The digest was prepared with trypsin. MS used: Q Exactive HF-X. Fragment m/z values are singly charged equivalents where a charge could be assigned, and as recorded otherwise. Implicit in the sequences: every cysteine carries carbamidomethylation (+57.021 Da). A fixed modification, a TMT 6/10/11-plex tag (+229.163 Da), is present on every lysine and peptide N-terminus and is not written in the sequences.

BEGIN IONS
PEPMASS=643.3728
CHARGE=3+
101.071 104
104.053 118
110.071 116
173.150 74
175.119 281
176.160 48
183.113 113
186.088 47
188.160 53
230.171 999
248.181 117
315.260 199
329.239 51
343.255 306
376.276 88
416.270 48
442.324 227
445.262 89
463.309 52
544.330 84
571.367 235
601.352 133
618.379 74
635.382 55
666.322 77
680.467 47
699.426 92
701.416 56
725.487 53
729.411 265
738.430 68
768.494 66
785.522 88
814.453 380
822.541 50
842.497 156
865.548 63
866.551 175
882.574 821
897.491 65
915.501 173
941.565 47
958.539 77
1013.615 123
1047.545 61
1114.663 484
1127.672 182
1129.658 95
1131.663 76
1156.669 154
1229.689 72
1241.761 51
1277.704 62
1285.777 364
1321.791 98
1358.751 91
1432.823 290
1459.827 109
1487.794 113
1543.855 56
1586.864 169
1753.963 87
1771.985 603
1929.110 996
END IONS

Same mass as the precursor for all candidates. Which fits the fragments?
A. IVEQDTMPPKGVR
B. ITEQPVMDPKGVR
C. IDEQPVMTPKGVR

Select A (IVEQDTMPPKGVR). b and y ions matched: 12 for A, 5 for B and 4 for C.

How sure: firm
What each peak is:
mz,ion
101.071,immonium Q
104.053,immonium M
175.119,y1
230.171,cleaved tag
315.260,a1
343.255,b1
442.324,b2
571.367,b3
699.426,b4
768.494,y5-NH3
785.522,y5
814.453,b5
865.548,y6-NH3
882.574,y6
897.491,b6-H2O
915.501,b6
1013.615,y7
1114.663,y8
1229.689,y9